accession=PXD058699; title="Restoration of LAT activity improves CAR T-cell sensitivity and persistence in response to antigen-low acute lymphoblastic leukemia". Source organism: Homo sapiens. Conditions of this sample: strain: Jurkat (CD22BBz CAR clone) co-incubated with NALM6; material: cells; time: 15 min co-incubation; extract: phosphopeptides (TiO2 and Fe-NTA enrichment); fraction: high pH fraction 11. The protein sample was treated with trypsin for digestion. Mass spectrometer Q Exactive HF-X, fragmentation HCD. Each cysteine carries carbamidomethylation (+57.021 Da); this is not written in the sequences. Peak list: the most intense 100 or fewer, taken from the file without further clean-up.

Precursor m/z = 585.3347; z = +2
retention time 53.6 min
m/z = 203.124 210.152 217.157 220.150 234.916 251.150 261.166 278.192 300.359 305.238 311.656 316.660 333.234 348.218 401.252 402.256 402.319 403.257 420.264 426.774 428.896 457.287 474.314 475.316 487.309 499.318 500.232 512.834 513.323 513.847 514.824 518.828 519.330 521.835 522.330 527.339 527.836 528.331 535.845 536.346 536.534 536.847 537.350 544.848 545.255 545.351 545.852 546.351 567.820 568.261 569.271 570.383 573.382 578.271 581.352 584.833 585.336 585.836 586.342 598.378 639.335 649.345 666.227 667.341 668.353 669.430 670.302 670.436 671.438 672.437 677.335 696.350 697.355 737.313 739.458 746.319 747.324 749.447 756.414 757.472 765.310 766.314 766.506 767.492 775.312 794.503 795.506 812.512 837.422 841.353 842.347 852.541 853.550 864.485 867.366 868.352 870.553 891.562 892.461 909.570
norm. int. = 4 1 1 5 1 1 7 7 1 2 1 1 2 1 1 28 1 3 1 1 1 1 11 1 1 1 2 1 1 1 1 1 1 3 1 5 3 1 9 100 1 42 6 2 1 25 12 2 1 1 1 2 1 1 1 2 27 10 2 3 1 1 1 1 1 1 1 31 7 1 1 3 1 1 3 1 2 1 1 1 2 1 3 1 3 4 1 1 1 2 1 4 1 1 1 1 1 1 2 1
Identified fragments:
203.124 → b2-NH3
220.150 → b2
261.166 → y2-NH3
278.192 → y2
305.238 → a3
333.234 → b3
348.218 → b7-H3PO4++
402.256 → b4-H3PO4
403.257 → b4-H3PO4 isotope
426.774 → y8-H3PO4++
457.287 → y4-NH3
474.314 → y4
475.316 → y4 isotope
500.232 → b4
536.346 → parent-H3PO4++
536.847 → parent-H3PO4++ isotope
537.350 → parent-H3PO4++ 2nd isotope
573.382 → y5
585.336 → parent++
585.836 → parent++ isotope
586.342 → parent++ 2nd isotope
598.378 → b6-H3PO4
670.436 → y6
671.438 → y6 isotope
672.437 → y6 2nd isotope
696.350 → b6
697.355 → b6 isotope
739.458 → y7-H3PO4
794.503 → b8-H3PO4
795.506 → b8-H3PO4 isotope
837.422 → y7
852.541 → y8-H3PO4
853.550 → y8-H3PO4 isotope
864.485 → a8
891.562 → b9-H3PO4
892.461 → b8
Candidate: GR[+6.0201]LS[+79.9663]PVPVPR[+6.0201] (near certain)
Mods: a heavy SILAC label on R2, phosphorylation on S4 and a heavy SILAC label on R10 | Explained intensity: 73% | Bonds covered: 6 of 9 | Source protein: RNA-binding protein Raly (RALY, Q9UKM9) | Taxon: Homo sapiens | Measured neutral mass: 1168.655 Da